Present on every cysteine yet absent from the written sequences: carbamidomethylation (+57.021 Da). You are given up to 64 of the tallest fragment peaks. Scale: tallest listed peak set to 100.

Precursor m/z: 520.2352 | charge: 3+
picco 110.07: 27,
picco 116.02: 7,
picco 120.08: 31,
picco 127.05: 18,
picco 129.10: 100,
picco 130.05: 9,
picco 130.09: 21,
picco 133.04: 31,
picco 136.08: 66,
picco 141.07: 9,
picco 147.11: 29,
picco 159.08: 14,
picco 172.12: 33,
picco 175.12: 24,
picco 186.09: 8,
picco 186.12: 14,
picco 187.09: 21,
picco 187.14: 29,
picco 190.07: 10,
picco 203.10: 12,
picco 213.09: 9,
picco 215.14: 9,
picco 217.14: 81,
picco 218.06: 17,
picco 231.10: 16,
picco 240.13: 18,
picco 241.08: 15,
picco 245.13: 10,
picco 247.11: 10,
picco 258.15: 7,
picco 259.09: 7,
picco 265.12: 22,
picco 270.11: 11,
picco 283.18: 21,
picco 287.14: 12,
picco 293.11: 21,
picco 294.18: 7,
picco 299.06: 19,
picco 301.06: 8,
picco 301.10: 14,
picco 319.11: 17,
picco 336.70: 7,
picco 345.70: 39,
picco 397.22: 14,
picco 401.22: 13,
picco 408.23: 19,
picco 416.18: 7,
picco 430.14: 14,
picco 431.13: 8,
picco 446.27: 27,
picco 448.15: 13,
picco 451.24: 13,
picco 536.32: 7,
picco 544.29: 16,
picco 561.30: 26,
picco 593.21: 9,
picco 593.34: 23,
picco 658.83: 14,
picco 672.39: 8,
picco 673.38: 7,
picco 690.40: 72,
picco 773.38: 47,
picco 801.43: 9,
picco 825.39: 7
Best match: CGTEYEEPGKNFK (prob. 99%)
Calculated monoisotopic mass: 1557.6770 Da
Precursor error: +4.4 ppm
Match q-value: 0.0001
Observed mass: 1557.684 Da
Annotation: y1 at 147.11, y2 at 294.18, y3 at 408.23, y4 at 536.32, y5 at 593.34, y6 at 690.40, y6 2+ at 345.70, b2 at 218.06, b3 at 319.11, b4 at 448.15, y1-H2O at 129.10, y1-NH3 at 130.09, y6-NH3 at 673.38, y7-H2O at 801.43, y7-H2O 2+ at 401.22, b3-H2O at 301.10, b4-H2O at 430.14, b5-H2O at 593.21, a1 at 133.04, a2 at 190.07, int. PGK at 283.18, int. PGKN at 397.22, int. PGKNF at 544.29, immonium F at 120.08, immonium Y at 136.08

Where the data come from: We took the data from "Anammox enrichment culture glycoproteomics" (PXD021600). Organisms in this study: Candidatus Kuenenia stuttgartensis and Candidatus Brocadia sapporoensis. Sample details: material: enrichment culture biomass. The protease here was trypsin. Instrument used: Q Exactive. Fragmentation used: HCD.